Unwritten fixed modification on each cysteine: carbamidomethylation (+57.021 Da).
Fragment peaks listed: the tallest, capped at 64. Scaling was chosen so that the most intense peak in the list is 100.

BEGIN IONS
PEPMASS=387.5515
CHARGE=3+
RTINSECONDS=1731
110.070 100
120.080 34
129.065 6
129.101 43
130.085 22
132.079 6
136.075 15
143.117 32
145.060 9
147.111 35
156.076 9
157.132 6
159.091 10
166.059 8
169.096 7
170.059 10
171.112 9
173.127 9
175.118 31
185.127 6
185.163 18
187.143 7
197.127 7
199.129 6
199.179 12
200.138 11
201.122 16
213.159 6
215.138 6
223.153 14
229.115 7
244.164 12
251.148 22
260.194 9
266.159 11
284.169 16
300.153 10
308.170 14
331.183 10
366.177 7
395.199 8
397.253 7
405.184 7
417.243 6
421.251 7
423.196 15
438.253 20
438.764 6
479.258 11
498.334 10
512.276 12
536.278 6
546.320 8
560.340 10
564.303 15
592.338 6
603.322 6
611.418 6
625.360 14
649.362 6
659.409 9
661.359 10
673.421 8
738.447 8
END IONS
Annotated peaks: {"immonium H": 110.070, "y1-H2O": 129.101, "y1-NH3": 130.085, "a2": 145.060, "y1": 147.111, "y3^2": 199.129, "y2-H2O": 266.159, "y2": 284.169, "internal-GIH": 308.170, "internal-DLH": 366.177, "a4": 395.199, "y3": 397.253, "b4-H2O": 405.184, "internal-GIHI": 421.251, "b4": 423.196, "y7^2": 438.253, "internal-HIID": 479.258, "y4": 512.276, "b5": 536.278, "y5": 625.360, "b6": 649.362, "y6": 738.447}
Candidate sequences:
* N[+0.9840]GIHIIDLHK	98%
Modifications: deamidation on N1; Chemical formula: C52H85N15O15; Backbone bonds with an ion: 7 of 9; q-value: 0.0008

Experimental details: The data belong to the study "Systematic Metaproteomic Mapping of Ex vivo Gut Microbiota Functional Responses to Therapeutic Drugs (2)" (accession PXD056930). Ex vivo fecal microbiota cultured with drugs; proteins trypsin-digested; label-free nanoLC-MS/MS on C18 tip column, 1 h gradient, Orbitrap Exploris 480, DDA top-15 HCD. Conditions of this sample: organism: human gut metagenome; material: feces (ex vivo cultured gut microbiota). Digestion was done with trypsin. Spectra from Orbitrap Exploris 480, fragmentation method HCD.